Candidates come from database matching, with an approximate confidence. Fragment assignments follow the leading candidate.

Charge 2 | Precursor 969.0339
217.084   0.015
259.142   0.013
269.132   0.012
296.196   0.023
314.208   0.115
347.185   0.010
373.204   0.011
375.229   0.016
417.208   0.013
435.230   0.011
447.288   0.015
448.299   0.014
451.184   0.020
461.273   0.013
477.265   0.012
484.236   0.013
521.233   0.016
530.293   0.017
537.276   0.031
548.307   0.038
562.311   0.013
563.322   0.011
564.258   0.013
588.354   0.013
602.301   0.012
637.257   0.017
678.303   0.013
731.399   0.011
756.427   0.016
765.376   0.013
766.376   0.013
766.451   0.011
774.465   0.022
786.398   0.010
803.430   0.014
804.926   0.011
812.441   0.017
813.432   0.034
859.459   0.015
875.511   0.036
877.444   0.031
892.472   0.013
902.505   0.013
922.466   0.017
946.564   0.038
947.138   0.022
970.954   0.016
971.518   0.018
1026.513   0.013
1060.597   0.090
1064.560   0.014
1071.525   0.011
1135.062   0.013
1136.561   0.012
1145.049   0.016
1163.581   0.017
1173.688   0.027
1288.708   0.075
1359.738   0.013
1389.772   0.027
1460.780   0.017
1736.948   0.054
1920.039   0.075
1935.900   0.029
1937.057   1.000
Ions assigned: b3-H2O (296.20); b3 (314.21); y4 (447.29); internal-YATD (451.18); internal-LIYA (461.27); b4 (477.27); b5-H2O (530.29); b5 (548.31); y5 (562.31); y7 (774.47); y15-H2O^2 (803.43); y15^2 (812.44); b8-H2O (859.46); y8 (875.51); y9 (946.56); y10 (1060.60); b11 (1163.58); y11 (1173.69); y12 (1288.71); y13 (1389.77); y14 (1460.78); y16 (1736.95); p (1937.06)
Proposed peptide: SLIYATDINATVLDTAKK - confident, 99%
Molecular formula: C86H145N21O29
Error: +0.8 ppm
Matched intensity: 71%
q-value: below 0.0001
Species: Flavobacterium johnsoniae

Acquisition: Sample: Flavobacterium johnsoniae. Sample conditions: medium: CYE medium. The proteins were cleaved with trypsin. Acquisition instrument: timsTOF Pro.